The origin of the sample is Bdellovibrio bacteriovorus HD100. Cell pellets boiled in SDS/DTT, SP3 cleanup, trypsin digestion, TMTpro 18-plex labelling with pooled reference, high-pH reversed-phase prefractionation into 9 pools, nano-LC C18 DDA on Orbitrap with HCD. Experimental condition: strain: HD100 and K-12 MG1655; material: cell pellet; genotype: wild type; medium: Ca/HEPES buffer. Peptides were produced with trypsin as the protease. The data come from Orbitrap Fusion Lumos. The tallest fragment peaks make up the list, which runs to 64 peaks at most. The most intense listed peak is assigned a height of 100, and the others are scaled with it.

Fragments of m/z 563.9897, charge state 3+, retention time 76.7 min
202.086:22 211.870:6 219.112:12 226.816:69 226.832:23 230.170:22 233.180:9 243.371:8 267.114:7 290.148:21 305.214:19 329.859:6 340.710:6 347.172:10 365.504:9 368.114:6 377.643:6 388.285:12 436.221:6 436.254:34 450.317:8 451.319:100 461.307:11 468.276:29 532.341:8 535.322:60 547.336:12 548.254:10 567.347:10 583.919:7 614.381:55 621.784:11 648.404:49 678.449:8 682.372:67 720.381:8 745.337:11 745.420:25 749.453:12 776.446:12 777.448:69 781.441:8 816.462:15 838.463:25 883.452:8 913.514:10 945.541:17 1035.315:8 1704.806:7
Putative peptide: [+304.2071]-MVLEPAMYK[+304.2071] 99%
Mods: a TMTpro tag on the N-terminus and a TMTpro tag on K9 | Error: -1.1 ppm | Backbone bonds with an ion: 8 of 8 | Source protein: Uncharacterized protein (Bd0155, Q6MRD3) | Position in protein: 85-93 | Protein's organism: Bdellovibrio bacteriovorus | Precursor neutral mass: 1688.947 Da | Residues the ladder does not order: none
Fragment assignments: 451.319 y1, 614.381 y2, 745.420 y3, 816.462 y4, 913.514 y5, 436.254 b1, 535.322 b2, 648.404 b3, 777.448 b4, 945.541 b6, 749.453 a4, 305.214 whole tag